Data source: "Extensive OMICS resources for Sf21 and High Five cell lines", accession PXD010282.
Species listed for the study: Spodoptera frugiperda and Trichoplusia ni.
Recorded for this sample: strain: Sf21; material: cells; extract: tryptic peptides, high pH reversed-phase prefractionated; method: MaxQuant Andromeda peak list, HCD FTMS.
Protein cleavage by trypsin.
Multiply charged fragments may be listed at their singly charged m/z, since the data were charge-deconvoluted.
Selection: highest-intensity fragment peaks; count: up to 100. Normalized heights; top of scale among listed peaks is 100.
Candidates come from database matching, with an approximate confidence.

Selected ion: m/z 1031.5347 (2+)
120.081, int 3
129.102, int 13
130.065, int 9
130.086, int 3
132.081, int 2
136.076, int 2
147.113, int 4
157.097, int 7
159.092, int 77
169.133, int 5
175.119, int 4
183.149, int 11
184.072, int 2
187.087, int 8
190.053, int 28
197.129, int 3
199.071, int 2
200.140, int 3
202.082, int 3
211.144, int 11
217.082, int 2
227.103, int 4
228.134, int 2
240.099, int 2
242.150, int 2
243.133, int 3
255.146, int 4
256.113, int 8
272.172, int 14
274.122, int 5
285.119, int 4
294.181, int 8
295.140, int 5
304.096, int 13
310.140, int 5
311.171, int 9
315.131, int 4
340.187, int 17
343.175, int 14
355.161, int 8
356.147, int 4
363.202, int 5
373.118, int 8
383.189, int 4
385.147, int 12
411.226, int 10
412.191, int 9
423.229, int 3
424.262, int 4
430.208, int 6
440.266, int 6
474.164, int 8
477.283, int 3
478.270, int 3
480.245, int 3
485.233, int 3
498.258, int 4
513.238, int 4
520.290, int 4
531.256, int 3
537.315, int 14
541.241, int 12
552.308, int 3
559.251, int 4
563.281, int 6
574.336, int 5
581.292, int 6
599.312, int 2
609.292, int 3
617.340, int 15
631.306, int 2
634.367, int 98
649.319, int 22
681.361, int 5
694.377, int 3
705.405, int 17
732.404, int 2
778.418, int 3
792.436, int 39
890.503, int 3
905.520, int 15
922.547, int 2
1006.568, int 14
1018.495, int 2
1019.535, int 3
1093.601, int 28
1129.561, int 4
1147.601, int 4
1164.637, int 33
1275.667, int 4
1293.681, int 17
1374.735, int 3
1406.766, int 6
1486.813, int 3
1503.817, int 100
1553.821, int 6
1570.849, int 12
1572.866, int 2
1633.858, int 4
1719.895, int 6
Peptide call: GVWSEPLEASTISAPPPAPR
Conf.: 99%
PTMs: none
Chemical formula: C93H144N24O29
Mass error: +0.8 ppm
Matched intensity: 67%
Bond coverage: 17 of 19
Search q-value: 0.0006
Order not shown by the fragments: G1-V2, P17-A18
Identified fragments: 129.10 a2+; 157.10 b2+; 159.09 imm. W; 175.12 y1+; 183.15 int PL-CO; 199.07 int SE-H2O; 211.14 int PL; 217.08 int SE; 227.10 int EP; 243.13 int LE; 255.15 y2-NH3+; 272.17 y2+; 340.19 int EPL; 343.18 b3+; 363.20 int APPP; 411.23 int PLEA; 430.21 b4+; 440.27 y4+; 498.26 int PLEAS; 520.29 y5-NH3+; 531.26 a5+; 537.32 y5+; 541.24 b5-H2O+; 559.25 b5+; 617.34 y6-NH3+; 634.37 y6+; 705.41 y7+; 792.44 y8+; 905.52 y9+; 1006.57 y10+; 1093.60 y11+; 1147.60 y12-NH3+; 1164.64 y12+; 1275.67 y13-H2O+; 1293.68 y13+; 1406.77 y14+; 1503.82 y15+; 1719.90 y17+